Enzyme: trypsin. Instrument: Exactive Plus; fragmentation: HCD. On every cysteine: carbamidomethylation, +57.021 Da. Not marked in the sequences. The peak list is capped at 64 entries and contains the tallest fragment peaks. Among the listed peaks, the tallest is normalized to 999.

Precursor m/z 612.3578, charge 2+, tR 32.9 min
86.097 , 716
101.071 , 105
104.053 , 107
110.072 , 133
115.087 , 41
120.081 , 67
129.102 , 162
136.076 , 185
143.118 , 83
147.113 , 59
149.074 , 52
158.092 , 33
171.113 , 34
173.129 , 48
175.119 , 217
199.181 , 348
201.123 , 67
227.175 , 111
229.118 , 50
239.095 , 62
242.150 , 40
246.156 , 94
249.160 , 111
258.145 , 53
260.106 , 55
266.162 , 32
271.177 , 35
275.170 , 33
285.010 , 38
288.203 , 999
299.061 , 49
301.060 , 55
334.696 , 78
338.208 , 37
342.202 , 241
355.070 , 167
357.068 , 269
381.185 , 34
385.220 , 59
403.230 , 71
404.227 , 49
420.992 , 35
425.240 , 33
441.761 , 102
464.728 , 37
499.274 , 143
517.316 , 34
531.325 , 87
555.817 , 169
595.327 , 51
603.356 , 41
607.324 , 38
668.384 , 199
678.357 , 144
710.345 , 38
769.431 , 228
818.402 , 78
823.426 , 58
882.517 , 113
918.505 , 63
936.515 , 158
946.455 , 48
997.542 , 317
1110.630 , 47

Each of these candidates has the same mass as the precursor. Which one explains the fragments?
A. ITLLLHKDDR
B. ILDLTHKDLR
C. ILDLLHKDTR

ILDLTHKDLR, option B. Compare the matched b and y ions: 3 for A, 17 for B and 11 for C.

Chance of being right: 0.99
Assigned peaks: 86.10 L/I immonium, 110.07 H immonium, 158.09 y1-NH3, 175.12 y1, 199.18 a2, 201.12 internal-LD-CO, 227.18 b2, 229.12 internal-LD, 266.16 internal-HK, 271.18 y2-NH3, 288.20 y2, 334.70 y5²⁺, 342.20 b3, 381.19 internal-HKD, 385.22 y6²⁺, 403.23 y3, 441.76 y7²⁺, 499.27 y8²⁺, 531.33 y4, 555.82 y9²⁺, 603.36 precursor-H2O²⁺, 668.38 y5, 769.43 y6, 882.52 y7, 918.51 b8-H2O, 936.52 b8, 997.54 y8, 1110.63 y9